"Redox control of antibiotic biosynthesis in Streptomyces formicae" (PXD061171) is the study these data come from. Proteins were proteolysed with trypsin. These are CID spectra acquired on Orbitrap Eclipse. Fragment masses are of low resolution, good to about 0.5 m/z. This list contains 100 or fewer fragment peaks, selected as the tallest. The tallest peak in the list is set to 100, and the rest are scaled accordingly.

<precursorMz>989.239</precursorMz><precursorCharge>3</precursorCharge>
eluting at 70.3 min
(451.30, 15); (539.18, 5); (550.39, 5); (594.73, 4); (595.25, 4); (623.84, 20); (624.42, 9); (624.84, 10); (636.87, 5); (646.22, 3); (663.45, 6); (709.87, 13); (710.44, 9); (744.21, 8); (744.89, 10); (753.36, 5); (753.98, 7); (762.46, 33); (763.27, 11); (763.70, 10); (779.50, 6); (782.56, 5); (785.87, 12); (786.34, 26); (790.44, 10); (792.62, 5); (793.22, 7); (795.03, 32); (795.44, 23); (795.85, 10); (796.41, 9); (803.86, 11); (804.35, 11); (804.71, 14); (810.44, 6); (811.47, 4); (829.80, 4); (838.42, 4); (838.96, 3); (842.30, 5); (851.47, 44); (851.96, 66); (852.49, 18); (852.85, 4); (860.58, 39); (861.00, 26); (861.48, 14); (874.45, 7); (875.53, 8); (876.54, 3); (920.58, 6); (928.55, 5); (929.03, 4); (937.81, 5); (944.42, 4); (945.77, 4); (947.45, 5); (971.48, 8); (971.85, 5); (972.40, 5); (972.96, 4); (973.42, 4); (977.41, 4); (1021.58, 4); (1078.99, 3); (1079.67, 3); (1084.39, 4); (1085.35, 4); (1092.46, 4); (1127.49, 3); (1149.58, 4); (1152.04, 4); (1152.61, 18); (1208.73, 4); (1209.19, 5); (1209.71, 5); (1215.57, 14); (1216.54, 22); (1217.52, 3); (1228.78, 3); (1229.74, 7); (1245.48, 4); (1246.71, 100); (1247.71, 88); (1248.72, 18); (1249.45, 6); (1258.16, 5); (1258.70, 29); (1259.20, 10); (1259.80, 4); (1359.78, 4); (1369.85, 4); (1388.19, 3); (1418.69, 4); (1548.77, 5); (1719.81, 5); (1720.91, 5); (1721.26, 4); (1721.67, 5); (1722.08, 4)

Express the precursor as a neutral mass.
2964.695 Da. Working: subtract the proton mass 1.00728 from the m/z, then multiply by 3.

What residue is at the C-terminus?
Lysine, symbol K.

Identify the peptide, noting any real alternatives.
(+304.21)-HIIAAHGALTESTLPGATQELVK(+304.21)
Assignment confidence: 0.99

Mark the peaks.
451.30 -> y1 +K(+304.21), 550.39 -> y2 +V, 663.45 -> y3 +L, 920.58 -> y5 +QE, 1021.58 -> y6 +T, 1246.71 -> y9 +PGA, 623.84 -> y9++, 1359.78 -> y10 +L, 838.96 -> y13++ +EST, 810.44 -> b5, 947.45 -> b6 +H, 1418.69 -> b11, 709.87 -> b11++, 804.35 -> b13++ +ST, 860.58 -> b14++ +L, 1152.61 -> b20++, 1208.73 -> b21++ +L, 1258.16 -> b22++ +V, 1228.78 -> y9-H2O, 1229.74 -> y9-NH3, 795.03 -> b13-H2O++, 851.47 -> b14-H2O++, 744.89 -> b12-H2O++ or b12-NH3++, 1247.71 -> y9 isotope

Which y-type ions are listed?
y1, y2, y3, y5, y6, y9, y10 and y13.

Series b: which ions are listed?
b5, b6, b11, b13, b14, b20, b21 and b22.